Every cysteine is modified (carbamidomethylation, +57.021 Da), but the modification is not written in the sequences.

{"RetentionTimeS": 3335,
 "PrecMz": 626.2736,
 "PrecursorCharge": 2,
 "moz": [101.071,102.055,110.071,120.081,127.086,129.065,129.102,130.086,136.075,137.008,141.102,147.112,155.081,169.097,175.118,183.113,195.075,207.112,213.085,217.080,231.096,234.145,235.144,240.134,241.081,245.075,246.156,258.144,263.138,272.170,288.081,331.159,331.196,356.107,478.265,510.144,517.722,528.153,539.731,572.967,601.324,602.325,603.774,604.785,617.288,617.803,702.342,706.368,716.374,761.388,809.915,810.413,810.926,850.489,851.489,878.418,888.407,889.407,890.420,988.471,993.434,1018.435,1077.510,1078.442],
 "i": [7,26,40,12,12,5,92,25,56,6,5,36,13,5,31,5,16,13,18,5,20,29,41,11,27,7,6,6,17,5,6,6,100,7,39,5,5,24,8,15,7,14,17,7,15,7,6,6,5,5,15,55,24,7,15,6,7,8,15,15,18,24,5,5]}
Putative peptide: EEDGDEVFPSK
Est. probability: 99%
Modified residues: none | Elemental formula: C53H78N12O23 | Precursor mass error: +1.9 ppm | Explained intensity: 42% | Measured neutral mass: 1250.533 Da | Order not shown by the fragments: G4-D5, E6-V7
Annotation: {"147.112": "y1", "234.145": "y2", "331.196": "y3", "478.265": "y4", "706.368": "y6", "878.418": "y8", "993.434": "y9", "129.102": "y1-H2O", "130.086": "y1-NH3", "241.081": "b2-H2O", "356.107": "b3-H2O", "528.153": "b5-H2O", "102.055": "a1", "231.096": "a2", "288.081": "int DGD", "120.081": "imm(F)"}

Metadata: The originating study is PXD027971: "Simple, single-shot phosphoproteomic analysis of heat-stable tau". Species in the dataset: Macaca mulatta and Rattus norvegicus. The study develops an antibody-free, single-shot LC-MS/MS method to profile phosphorylation across the whole heat-stable tau protein, first in young versus aged rat frontal cortex and then in rhesus macaque prefrontal cortex. Macaques of different ages, young (<18 years) and aged (>18 years), including an aged animal with known low tau phosphorylation, were analysed. Each sample was run as total lysate and after TiO2 phosphopeptide enrichment, using either DTT or TCEP reduction. Sample conditions: material: dorsolateral prefrontal cortex; time: 15.5 years of age; age group: young; extract: heat-stable fraction, total lysate (unenriched). The peptides come from proteins digested with trypsin. Instrument of acquisition: Q Exactive.